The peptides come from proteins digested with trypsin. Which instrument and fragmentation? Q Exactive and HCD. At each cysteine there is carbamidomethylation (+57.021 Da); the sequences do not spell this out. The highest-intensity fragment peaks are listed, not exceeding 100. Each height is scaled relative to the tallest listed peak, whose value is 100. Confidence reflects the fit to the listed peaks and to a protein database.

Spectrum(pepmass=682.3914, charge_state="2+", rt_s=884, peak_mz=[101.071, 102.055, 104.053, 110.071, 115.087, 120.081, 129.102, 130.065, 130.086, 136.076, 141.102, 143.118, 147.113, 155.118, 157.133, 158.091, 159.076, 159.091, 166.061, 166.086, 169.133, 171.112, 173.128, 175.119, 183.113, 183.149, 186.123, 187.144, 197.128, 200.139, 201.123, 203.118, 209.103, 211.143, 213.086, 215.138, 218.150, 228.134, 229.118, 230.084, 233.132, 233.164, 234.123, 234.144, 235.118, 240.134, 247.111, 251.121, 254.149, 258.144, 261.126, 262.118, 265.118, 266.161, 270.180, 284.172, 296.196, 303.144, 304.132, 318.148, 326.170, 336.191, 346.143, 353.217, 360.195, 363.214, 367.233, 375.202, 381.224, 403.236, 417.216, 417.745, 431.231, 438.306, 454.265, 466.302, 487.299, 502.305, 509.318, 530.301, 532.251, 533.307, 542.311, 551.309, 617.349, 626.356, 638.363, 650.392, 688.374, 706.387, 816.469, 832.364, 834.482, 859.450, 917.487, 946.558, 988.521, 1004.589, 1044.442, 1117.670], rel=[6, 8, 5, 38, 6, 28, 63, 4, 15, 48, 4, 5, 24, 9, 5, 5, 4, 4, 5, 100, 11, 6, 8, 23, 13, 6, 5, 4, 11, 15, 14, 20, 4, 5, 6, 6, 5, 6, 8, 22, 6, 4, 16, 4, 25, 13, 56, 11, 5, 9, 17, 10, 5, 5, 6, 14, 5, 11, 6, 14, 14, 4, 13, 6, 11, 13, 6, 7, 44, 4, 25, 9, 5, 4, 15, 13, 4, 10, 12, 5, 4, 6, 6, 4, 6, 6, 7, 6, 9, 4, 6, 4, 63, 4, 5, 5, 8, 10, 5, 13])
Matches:
#1 VM[Oxidation]LGLPVEKPHK [very high]
PTMs: oxidation on M2
Calculated mass: 1362.7693 Da
Precursor mass error: -0.8 ppm
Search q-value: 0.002
Explained peaks: immonium E 102.055, immonium M 104.053, immonium H 110.071, y1-H2O 129.102, y1-NH3 130.086, y1 147.113, b2-CH4SO 183.113, b2 247.111, y2-H2O 266.161, y2 284.172, b3-CH4SO 296.196, internal-M[Oxidation]LG 318.148, internal-PVE 326.170, b4-CH4SO 353.217, b3 360.195, y3-H2O 363.214, internal-GLPV 367.233, y3 381.224, b4 417.216, y7 2+ 417.745, internal-M[Oxidation]LGL 431.231, internal-PVEK 454.265, b5-CH4SO 466.302, a5 502.305, y4 509.318, b5 530.301, y5 638.363, p-CH4SO 2+ 650.392, internal-PVEKPH 688.374, y7-H2O 816.469, y7 834.482, y9 1004.589, y10 1117.670